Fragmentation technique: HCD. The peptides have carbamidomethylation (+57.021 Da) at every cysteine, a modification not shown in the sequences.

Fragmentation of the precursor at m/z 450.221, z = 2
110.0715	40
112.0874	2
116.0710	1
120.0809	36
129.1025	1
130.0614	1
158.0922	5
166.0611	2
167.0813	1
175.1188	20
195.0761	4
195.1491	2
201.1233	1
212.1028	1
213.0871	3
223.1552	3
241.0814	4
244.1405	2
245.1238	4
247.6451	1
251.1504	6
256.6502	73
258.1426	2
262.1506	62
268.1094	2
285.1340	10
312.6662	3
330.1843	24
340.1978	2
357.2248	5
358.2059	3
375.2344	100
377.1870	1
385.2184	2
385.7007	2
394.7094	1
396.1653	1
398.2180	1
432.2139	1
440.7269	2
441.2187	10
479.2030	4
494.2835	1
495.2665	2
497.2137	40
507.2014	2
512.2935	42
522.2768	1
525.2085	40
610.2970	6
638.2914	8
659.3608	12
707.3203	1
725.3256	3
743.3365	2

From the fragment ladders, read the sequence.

The neutral mass calculated from the precursor m/z 450.221 and charge 2+ is 898.427 Da.

Start at 19.018 (water plus a proton) and follow the y series from the C-terminus:
y1 175.1188: +156.1010 = R
y2 262.1506: +87.0318 = S
y3 375.2344: +113.0838 = L/I
y4 512.2935: +137.0591 = H
y5 659.3608: +147.0673 = F
What is left from the last y ion to MH+: 240.07 = a gap, not read here

Starting from a proton (1.007), the b series reads from the N-terminus:
b ion 241.0814: +240.0741 = a gap, not read here
b ion 525.2085: +284.1271 = a gap, perhaps F + H
b ion 638.2914: +113.0829 = L/I
b ion 725.3256: +87.0342 = S
End of the b ladder to MH+ - H2O: 156.10 = R

These steps get as far as <gap 240.0741>FHLSR, leaving the gaps open. L = Leu or Ile.

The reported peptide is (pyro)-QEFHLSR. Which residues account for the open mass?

Gap 240.0741 -> (pyro)-QE (240.075)
The whole peptide comes to 898.430 Da, against 898.427 measured.

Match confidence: 99%
Peak assignments: H immonium 110.07; R-NH3 immonium 112.09; F immonium 120.08; y1-NH3 158.09; y1 175.12; int. LS 201.12; a2 213.09; int. HL-CO 223.16; b2 241.08; y2-H2O 244.14; y2-NH3 245.12; y4-H2O++ 247.65; int. HL 251.15; y4++ 256.65; y2 262.15; int. FH 285.13; y5++ 330.18; y3-H2O 357.22; y3-NH3 358.21; y3 375.23; y6-H2O++ 385.70; y6++ 394.71; int. FHL 398.22; precursor-H2O++ 441.22; y4-H2O 494.28; y4-NH3 495.27; a4 497.21; b4-H2O 507.20; y4 512.29; b4 525.21; a5 610.30; b5 638.29; y5 659.36; b6-H2O 707.32; b6 725.33